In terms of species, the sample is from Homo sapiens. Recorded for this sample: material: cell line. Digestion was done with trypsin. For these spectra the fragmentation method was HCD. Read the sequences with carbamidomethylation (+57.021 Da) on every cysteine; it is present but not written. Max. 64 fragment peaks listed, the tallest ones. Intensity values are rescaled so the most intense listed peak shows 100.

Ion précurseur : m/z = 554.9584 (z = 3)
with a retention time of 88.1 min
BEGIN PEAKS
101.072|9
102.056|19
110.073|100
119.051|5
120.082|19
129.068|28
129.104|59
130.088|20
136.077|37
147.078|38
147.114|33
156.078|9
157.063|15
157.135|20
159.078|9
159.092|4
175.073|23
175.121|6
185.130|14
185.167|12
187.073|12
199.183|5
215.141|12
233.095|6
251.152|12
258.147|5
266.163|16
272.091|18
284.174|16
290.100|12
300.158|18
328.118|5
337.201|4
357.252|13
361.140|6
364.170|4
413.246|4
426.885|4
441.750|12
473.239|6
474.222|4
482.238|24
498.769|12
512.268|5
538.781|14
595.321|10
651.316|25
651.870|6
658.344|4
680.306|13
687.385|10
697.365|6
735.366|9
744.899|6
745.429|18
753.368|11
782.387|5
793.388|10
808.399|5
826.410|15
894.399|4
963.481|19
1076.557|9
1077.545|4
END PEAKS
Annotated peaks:
m/z 110.073: imm(H)
m/z 129.104: y1-H2O
m/z 147.078: a2
m/z 147.114: y1
m/z 482.238: y8^2+
m/z 175.073: b2
m/z 157.135: int(AL-CO)
m/z 130.088: y1-NH3
m/z 102.056: imm(E)
m/z 963.481: y8
m/z 272.091: b3-H2O
m/z 300.158: int(DAL)
m/z 284.174: y2
m/z 266.163: y2-H2O
m/z 157.063: b2-H2O
m/z 826.410: y7
m/z 538.781: y9^2+
m/z 185.130: int(AL)
m/z 251.152: int(LH)
m/z 187.073: int(DA)
m/z 290.100: b3
m/z 595.321: y10^2+
m/z 687.385: y12^2+
m/z 1076.557: y9
m/z 159.078: int(DA-CO)
m/z 361.140: b4
m/z 473.239: y8-H2O^2+
m/z 651.870: y11^2+
m/z 697.365: y6
m/z 744.899: y13^2+
m/z 808.399: y7-H2O
m/z 474.222: b5
Call: SSDALLLHENDAIHK
Est. probability: 99%
Alternatives: none found
Modified residues: none
Molecular formula: C71H115N21O25
Monoisotopic mass: 1661.8373 Da
Intensity explained: 65%
Backbone bonds with an ion: 10 of 14
Protein's organism: Homo sapiens